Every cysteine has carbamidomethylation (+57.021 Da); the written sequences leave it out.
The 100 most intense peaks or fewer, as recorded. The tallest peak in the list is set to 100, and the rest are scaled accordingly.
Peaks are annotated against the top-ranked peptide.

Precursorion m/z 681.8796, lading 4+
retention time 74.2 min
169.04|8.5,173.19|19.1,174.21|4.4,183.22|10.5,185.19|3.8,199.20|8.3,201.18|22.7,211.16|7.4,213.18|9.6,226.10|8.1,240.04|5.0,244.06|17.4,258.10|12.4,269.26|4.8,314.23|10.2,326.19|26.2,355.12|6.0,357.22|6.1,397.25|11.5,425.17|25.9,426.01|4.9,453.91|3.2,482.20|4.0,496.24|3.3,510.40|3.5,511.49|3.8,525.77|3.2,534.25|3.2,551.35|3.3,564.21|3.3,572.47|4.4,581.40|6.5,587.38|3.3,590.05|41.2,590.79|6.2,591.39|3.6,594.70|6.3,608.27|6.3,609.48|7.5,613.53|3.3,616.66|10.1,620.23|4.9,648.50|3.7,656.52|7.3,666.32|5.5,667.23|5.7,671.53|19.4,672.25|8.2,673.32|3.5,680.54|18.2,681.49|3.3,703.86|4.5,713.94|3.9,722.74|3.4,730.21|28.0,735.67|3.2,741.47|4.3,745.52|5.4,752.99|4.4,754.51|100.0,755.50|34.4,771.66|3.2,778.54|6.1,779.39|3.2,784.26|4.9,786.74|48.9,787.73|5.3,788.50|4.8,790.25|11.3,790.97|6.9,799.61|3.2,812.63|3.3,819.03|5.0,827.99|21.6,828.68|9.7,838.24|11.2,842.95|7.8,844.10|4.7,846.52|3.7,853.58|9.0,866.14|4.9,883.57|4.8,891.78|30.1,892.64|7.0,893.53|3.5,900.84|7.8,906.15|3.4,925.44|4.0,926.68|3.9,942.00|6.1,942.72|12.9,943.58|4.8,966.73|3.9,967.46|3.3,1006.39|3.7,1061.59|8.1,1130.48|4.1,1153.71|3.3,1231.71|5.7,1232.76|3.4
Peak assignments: nothing assigned
Proposed sequence: unknown
Neutral mass: 2723.489 Da

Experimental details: The sample analysed here came from Methylorubrum extorquens PA1. Sample conditions: strain: PA1; material: bacterial cells. Digestion was done with trypsin. Spectra were recorded on Orbitrap Fusion using HCD fragmentation. Fragment tolerance: 0.5 m/z.